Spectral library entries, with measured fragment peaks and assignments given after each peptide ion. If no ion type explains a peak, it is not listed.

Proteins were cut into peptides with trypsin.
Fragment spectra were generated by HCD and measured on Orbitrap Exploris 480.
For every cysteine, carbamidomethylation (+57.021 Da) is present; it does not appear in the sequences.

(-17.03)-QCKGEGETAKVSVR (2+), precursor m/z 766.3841
175.119 23 y1+
315.165 5 internal KGE
361.218 33 y3+
439.175 7 b4-H2O+
457.188 14 b4+
460.287 14 y4+
558.237 6 a5+
566.802 19 y11++
586.228 26 b5+
588.385 15 y5+
630.850 32 y12++
659.425 13 y6+
679.329 5 b13++
701.858 15 y13-H2O++
757.375 100 parent-H2O++
760.481 29 y7+
772.305 8 b7+
889.511 11 y8+
946.532 62 y9+
1072.476 10 b10+
1075.570 19 y10+
1114.597 5 y11-H2O+
1115.564 5 y11-NH3+
1132.595 52 y11+
1153.533 6 b11-H2O+
1171.544 15 b11+
1357.658 7 b13+
Conf.: probable, 90%

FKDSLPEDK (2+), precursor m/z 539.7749
101.107 1 immonium K
102.055 1 immonium E
120.081 19 immonium F
129.102 100 y1-H2O+
130.086 6 y1-NH3+
147.112 13 y1+
199.107 1 internal PE-CO
227.101 3 internal PE
244.128 3 y2-H2O+
259.143 2 b2-NH3+
262.139 15 y2+
276.170 10 b2+
342.129 6 internal PED
391.195 5 b3+
444.246 2 internal KDSL
457.727 3 y8-NH3++
466.239 14 y8++
470.224 3 y4-H2O+
478.234 1 b4+
488.233 34 y4+
530.770 3 parent-H2O++
563.319 1 a5+
591.315 4 b5+
601.324 5 y5+
670.335 1 y6-H2O+
688.350 10 y6+
785.366 3 y7-H2O+
803.377 53 y7+
817.411 2 b7+
931.474 5 y8+
Conf.: confident, 99%

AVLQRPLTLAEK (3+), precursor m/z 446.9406
101.071 7 immonium Q
102.055 10 immonium E
129.102 37 y1-H2O+
130.086 26 y1-NH3+
143.118 100 a2+
147.113 47 y1+
171.112 31 b2+
258.145 13 y2-H2O+
276.155 10 y2+
347.192 11 y3+
528.313 31 y9++
575.851 6 y10-H2O++
584.855 92 y10++
634.392 10 y11++
771.460 8 y7+
Conf.: confident, 99%